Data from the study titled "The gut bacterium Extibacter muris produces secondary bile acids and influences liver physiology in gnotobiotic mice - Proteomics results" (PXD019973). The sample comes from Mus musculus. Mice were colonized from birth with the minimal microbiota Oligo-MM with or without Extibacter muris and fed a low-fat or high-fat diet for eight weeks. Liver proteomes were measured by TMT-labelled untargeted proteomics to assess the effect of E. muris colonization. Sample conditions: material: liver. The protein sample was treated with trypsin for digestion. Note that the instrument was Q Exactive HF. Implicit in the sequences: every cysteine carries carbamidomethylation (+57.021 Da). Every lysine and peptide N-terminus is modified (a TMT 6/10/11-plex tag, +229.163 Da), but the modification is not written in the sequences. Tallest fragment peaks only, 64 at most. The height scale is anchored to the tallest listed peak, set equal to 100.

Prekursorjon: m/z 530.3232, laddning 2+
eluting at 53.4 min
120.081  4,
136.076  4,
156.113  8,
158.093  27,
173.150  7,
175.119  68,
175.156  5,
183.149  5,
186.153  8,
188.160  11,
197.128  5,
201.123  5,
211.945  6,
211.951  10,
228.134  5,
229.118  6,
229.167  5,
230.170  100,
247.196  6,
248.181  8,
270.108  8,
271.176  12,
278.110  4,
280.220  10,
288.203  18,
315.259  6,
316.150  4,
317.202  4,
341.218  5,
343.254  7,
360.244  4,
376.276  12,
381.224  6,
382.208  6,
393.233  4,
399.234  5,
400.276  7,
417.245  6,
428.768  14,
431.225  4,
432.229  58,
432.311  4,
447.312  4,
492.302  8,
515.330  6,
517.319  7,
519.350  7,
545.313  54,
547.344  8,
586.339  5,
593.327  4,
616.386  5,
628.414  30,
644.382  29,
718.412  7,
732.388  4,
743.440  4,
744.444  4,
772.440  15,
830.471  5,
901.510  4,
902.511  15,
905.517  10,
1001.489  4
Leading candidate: SDIVQLR 0.99
Chemical formula: C43[13C]4H83N12[15N]O14
Precursor error: +3.0 ppm
Organism: Mus musculus
Precursor neutral mass: 1058.632 Da
Order not fixed by the main ion series: none
Labelled peaks:
120.081  4 [?],
136.076  4 [?],
156.113  8 [?],
158.093  27 [y1-17],
173.150  7 [?],
175.119  68 [y1],
175.156  5 [?],
183.149  5 [?],
186.153  8 [?],
188.160  11 [?],
197.128  5 [?],
201.123  5 [internal-DI-28],
211.945  6 [?],
211.951  10 [?],
228.134  5 [internal-VQ],
229.118  6 [internal-DI],
229.167  5 [?],
230.170  100 [intact tag],
247.196  6 [?],
248.181  8 [?],
270.108  8 [?],
271.176  12 [y2-17],
278.110  4 [?],
280.220  10 [?],
288.203  18 [y2],
315.259  6 [?],
316.150  4 [?],
317.202  4 [b1],
341.218  5 [internal-IVQ],
343.254  7 [?],
360.244  4 [?],
376.276  12 [?],
381.224  6 [?],
382.208  6 [?],
393.233  4 [?],
399.234  5 [y3-17],
400.276  7 [?],
417.245  6 [?],
428.768  14 [?],
431.225  4 [?],
432.229  58 [b2],
432.311  4 [?],
447.312  4 [?],
492.302  8 [?],
515.330  6 [y4],
517.319  7 [a3],
519.350  7 [?],
545.313  54 [b3],
547.344  8 [?],
586.339  5 [?],
593.327  4 [?],
616.386  5 [a4],
628.414  30 [y5],
644.382  29 [b4],
718.412  7 [?],
732.388  4 [?],
743.440  4 [y6],
744.444  4 [a5],
772.440  15 [b5],
830.471  5 [?],
901.510  4 [?],
902.511  15 [?],
905.517  10 [?],
1001.489  4 [?]